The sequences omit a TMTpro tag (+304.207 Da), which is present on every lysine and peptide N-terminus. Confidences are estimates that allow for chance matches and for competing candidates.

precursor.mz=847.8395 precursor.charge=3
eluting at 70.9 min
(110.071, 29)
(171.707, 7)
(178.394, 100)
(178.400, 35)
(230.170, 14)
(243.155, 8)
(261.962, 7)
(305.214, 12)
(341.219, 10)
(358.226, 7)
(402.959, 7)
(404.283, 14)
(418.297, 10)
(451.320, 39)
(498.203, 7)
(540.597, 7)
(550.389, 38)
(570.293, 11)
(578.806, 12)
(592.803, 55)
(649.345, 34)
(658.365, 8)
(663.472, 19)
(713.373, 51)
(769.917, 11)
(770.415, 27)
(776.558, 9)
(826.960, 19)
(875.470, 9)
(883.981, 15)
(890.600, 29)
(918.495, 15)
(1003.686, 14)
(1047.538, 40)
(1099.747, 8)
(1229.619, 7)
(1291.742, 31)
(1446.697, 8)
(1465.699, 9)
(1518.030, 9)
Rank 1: LNNGTNEHIQLLNLLVK (very high)
Mods: only the fixed ones; Monoisotopic mass: 2540.4936 Da; Matched intensity: 53%; Bond coverage: 12 of 16; Species: Saccharomyces cerevisiae; Observed mass: 2540.497 Da; Order not fixed by the main ion series: N2-N6
Assigned peaks:
110.071 → imm. H
305.214 → tag ion
341.219 → internal LLN
418.297 → b1
451.320 → y1
550.389 → y2
592.803 → b8++
649.345 → b9++
663.472 → y3
713.373 → b10++
769.917 → b11++
776.558 → y4
890.600 → y5
918.495 → b6
1003.686 → y6
1047.538 → b7
1099.747 → y7-NH3

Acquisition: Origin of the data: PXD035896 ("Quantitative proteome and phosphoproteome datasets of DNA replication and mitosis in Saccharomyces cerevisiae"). Derived from Saccharomyces cerevisiae. Sample details: strain: W303; material: cells; genotype: wild type; medium: YEPD (yeast extract, peptone, glucose); method: TMT isobaric labelling. Proteolysis was carried out with trypsin. Peptides were fragmented with HCD.